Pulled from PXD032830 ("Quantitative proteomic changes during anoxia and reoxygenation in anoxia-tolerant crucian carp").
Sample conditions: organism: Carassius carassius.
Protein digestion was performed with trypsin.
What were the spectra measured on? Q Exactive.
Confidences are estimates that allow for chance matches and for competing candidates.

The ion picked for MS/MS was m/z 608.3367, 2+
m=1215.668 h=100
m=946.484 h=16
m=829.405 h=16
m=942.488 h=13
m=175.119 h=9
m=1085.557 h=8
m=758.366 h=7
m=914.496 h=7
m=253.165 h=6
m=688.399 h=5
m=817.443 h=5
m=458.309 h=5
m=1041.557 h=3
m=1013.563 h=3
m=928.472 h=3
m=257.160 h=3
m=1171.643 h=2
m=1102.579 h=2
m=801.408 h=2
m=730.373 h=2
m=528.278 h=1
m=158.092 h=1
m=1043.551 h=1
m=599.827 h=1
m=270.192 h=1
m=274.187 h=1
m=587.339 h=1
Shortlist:
1. IREETEAIVR (confidence 99%)
Modified residues: none
Calculated monoisotopic mass: 1214.6619 Da
Share of listed intensity explained: 98%
Precursor neutral mass: 1214.659 Da
Order not shown by the fragments: T5-E6
Peaks accounted for: y1 = 175.119, y2 = 274.187, y4 = 458.309, y6 = 688.399, y7 = 817.443, y8 = 946.484, y9 = 1102.579, b2 = 270.192, b4 = 528.278, b6 = 758.366, b7 = 829.405, b8 = 942.488, b9 = 1041.557, y1-NH3 = 158.092, y2-NH3 = 257.160, y8-H2O = 928.472, y9-NH3 = 1085.557, b2-NH3 = 253.165, a6 = 730.373, a7 = 801.408, a8 = 914.496, a9 = 1013.563, p-NH3^2+ = 599.827, p = 1215.668